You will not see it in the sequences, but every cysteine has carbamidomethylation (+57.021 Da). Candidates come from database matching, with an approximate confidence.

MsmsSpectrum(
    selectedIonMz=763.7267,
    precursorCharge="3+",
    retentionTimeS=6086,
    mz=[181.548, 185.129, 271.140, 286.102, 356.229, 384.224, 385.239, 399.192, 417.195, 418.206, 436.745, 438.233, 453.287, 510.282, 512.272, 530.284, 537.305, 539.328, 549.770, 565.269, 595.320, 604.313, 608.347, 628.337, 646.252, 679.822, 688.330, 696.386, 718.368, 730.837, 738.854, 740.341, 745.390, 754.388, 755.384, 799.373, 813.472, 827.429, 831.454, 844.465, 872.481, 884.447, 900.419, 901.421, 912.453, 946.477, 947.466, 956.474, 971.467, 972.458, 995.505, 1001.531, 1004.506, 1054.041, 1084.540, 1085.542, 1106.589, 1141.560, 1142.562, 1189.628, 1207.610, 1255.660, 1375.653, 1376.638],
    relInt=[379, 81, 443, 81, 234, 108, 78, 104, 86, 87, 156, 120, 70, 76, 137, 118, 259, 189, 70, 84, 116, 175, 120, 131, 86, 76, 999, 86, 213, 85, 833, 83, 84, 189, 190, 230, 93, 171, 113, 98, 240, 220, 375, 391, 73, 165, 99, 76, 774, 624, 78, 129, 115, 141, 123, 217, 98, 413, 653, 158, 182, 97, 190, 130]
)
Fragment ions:
y7 718.368
y8 831.454
y9 946.477
y13 1375.653
y13^2+ 688.330
y14^2+ 738.854
b4 417.195
b5 530.284
b8 813.472
y13-NH3^2+ 679.822
b3-H2O 286.102
b4-H2O 399.192
b5-H2O 512.272
b7-H2O 696.386
Top hit: ESSLILAVTPANM(ox)DLANSDALK
Assignment confidence: strong
Also possible: none
Modifications: oxidation on M13; Elemental formula: C97H165N25O36S; Monoisotopic mass: 2288.1570 Da; Precursor mass error: +0.6 ppm; Backbone bonds with an ion: 7 of 21; Protein: Dynamin-2 (Dnm2, P39054); Protein positions: 167-188; Precursor neutral mass: 2288.158 Da; Order not shown by the fragments: E1-L4, L6-V8, P10-M13, A16-K22
Likely also present: VGNLGLATSFFNER, charge 2, m/z 762.90; its peaks: b3 271.140, b4 384.224, y3 418.206, y4 565.269, y6 799.373, y7 900.419, y9 1084.540, y10 1141.560

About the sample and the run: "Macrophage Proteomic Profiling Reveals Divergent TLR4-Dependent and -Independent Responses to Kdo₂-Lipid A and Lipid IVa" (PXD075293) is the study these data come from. organism=Mus musculus. Urea lysis, TCEP reduction, iodoacetamide alkylation, overnight trypsin digestion, C18 ZipTip desalting; nano-LC C18 50 cm column, 190 min gradient, Orbitrap Fusion Eclipse, positive mode, data-dependent HCD, label-free. Experimental condition: strain: immortalized bone-marrow-derived macrophages (iBMDM); material: cells; genotype: wild type; treatment: Pam3CSK4 priming then transfected Kdo2-lipid A (double stimulation); time: 6 h priming then 24 h transfection. Proteins were proteolysed with trypsin. MS/MS fragmentation: HCD.